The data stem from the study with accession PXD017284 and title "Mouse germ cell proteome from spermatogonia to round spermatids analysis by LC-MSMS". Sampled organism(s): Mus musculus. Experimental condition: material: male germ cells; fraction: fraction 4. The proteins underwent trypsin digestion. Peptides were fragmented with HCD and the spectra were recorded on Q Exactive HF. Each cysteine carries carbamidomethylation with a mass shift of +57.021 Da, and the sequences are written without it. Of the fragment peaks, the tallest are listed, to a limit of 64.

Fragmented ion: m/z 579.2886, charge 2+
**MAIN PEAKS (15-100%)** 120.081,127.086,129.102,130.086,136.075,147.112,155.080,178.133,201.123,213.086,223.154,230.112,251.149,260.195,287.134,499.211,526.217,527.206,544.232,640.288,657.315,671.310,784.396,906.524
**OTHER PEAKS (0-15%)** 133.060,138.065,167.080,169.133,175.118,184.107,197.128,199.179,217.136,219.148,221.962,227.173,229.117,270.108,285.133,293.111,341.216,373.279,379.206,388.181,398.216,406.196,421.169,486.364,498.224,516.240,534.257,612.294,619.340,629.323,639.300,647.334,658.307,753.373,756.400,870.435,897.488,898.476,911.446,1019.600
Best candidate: QMFHIITGPN
Confidence: confident
Elemental formula: C52H80N14O14S; Calculated monoisotopic mass: 1156.5699 Da; Precursor mass error: -6.3 ppm; Bonds covered: 7 of 9; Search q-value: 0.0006; Cleavage: one end was not made by the enzyme; Residues whose order the peaks leave open: Q1-M2, F3-H4
Identified fragments: 230.112: y2+; 527.206: b4-NH3+; 120.081: F immonium; 287.134: y3+; 640.288: b5-NH3+; 213.086: y2-NH3+; 526.217: b4-H2O+; 657.315: b5+; 544.232: b4+; 629.323: a5+; 639.300: b5-H2O+; 270.108: y3-NH3+; 133.060: y1+; 898.476: y8+; 753.373: b6-NH3+; 398.216: internal-FHI; 516.240: a4+; 388.181: y4+; 911.446: b8-NH3+